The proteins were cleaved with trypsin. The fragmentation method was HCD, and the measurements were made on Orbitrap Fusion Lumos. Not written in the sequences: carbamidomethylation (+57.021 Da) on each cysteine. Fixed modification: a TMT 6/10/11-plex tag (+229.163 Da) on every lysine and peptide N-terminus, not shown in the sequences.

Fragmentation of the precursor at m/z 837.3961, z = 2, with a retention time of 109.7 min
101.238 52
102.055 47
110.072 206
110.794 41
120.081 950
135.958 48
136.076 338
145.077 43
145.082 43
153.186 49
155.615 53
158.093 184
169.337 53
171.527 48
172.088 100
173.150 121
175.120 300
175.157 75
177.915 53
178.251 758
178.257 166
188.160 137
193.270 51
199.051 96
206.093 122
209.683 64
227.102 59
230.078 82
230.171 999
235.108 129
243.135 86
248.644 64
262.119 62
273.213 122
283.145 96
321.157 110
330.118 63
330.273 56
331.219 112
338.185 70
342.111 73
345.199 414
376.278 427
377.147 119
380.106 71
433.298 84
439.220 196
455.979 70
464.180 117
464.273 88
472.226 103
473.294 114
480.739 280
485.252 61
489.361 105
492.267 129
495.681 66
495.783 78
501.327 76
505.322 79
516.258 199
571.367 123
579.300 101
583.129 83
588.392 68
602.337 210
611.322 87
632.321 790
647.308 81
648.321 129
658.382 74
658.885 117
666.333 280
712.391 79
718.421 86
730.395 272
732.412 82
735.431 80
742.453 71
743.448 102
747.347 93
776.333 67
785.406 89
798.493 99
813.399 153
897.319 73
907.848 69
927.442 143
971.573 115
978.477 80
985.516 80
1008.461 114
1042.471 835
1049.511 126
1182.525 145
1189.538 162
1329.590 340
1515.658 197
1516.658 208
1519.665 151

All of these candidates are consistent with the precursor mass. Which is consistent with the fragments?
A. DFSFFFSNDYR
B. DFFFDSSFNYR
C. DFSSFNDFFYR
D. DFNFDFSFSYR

Option: C; peptide: DFSSFNDFFYR.

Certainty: firm, 99%
Marked peaks:
120.081 → immonium F
136.076 → immonium Y
158.093 → y1-NH3+
175.120 → y1+
230.171 → tag ion
321.157 → y2-NH3+
338.185 → y2+
345.199 → b1+
377.147 → int FND
464.180 → int SFND
464.273 → a2+
485.252 → y3+
492.267 → b2+
579.300 → b3+
632.321 → y4+
648.321 → b4-H2O+
666.333 → b4+
747.347 → y5+
785.406 → a5+
813.399 → b5+
927.442 → b6+
1008.461 → y7+
1042.471 → b7+
1182.525 → y9+
1189.538 → b8+
1329.590 → y10+